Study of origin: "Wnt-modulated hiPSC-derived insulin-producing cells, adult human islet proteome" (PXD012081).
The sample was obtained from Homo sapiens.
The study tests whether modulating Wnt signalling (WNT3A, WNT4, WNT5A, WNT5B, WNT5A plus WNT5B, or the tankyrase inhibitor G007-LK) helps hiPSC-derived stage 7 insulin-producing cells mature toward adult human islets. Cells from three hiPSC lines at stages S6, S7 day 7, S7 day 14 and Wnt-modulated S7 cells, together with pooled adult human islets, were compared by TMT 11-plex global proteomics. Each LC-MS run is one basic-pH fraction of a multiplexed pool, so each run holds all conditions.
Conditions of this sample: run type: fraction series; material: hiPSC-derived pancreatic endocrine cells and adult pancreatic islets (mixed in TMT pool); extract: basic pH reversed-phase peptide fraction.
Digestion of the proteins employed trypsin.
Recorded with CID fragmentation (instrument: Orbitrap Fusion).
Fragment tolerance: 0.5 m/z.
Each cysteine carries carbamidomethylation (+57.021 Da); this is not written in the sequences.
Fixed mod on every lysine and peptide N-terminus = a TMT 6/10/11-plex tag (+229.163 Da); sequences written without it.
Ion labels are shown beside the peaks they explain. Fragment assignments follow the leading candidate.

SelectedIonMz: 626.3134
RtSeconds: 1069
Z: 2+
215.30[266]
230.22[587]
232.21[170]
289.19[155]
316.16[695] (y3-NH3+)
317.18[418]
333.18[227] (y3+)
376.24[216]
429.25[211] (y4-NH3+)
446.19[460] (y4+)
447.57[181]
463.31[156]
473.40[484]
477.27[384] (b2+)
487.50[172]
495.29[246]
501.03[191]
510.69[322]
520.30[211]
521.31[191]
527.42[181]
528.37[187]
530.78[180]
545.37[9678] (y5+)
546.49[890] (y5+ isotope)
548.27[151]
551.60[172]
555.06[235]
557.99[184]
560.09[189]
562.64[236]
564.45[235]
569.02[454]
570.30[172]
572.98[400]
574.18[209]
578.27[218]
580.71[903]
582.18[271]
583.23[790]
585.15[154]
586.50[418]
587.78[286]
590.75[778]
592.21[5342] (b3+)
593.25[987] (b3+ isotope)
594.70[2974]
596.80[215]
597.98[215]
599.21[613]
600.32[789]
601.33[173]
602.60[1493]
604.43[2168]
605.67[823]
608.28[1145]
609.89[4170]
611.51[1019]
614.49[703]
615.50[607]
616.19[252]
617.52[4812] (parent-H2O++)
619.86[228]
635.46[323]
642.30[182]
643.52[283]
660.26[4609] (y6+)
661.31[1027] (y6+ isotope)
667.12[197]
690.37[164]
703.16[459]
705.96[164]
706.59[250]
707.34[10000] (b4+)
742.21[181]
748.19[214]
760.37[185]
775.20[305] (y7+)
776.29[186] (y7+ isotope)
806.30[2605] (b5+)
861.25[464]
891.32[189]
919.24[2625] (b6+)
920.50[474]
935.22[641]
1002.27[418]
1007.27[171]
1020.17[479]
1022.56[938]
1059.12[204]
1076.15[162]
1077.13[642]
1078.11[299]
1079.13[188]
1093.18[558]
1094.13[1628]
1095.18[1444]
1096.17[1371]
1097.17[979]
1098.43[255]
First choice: SCDDVITGR
Chance of being right: 99%
Modifications: only the fixed ones
Chemical formula: C47[13C]4H87N14[15N]O19S
Mass error: -0.4 ppm
Cleavages seen: 5 of 8
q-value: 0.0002
Source protein: TLC domain-containing protein 3A (TLCD3A, Q8TBR7)
Location: 61-69
Order taken from the database: S1-C2, T7-R9